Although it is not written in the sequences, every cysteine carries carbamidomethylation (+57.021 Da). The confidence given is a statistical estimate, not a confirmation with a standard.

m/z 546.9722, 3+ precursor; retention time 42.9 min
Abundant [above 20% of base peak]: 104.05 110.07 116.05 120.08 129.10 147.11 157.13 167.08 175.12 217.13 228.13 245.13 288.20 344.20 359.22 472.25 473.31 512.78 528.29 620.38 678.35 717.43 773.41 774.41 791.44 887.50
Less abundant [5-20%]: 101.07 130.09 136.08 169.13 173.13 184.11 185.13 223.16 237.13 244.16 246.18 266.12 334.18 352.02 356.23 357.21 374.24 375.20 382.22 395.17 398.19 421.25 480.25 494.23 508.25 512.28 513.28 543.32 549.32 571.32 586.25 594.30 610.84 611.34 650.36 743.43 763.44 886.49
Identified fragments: 147.11 is y1+ +K; 246.18 is y2+ +V; 374.24 is y3+ +Q; 620.38 is y5+ +FV; 717.43 is y6+ +P; 359.22 is y6++; 185.13 is b2+ +AI; 421.25 is b4+ +VH; 549.32 is b5+ +Q; 678.35 is b6+ +E; 791.44 is b7+ +L; 129.10 is y1-H2O+; 130.09 is y1-NH3+; 356.23 is y3-H2O+; 357.21 is y3-NH3+; 774.41 is b7-NH3+; 157.13 is a2+; 650.36 is a6+; 763.44 is a7+; 217.13 is int. PF-CO; 228.13 is int. VQ; 237.13 is int. VH; 245.13 is int. PF; 266.12 is int. HQ; 344.20 is int. PFV; 375.20 is int. FVQ; 395.17 is int. HQE; 472.25 is int. PFVQ; 494.23 is int. VHQE; 508.25 is int. HQEL; 571.32 is int. PFVQV; 101.07 is imm Q; 104.05 is imm M; 110.07 is imm H; 120.08 is imm F
ID: AIVHQELMPFVQVK, probability 99%
Calculated mass: 1637.8963 Da
Error: -1.0 ppm
Intensity explained: 66%
Cleavages seen: 10 of 13
Measured neutral mass: 1637.895 Da
Order not shown by the fragments: A1-I2, V3-H4, F10-V11

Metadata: The proteins were cleaved with trypsin. What were the spectra measured on? Q Exactive HF-X.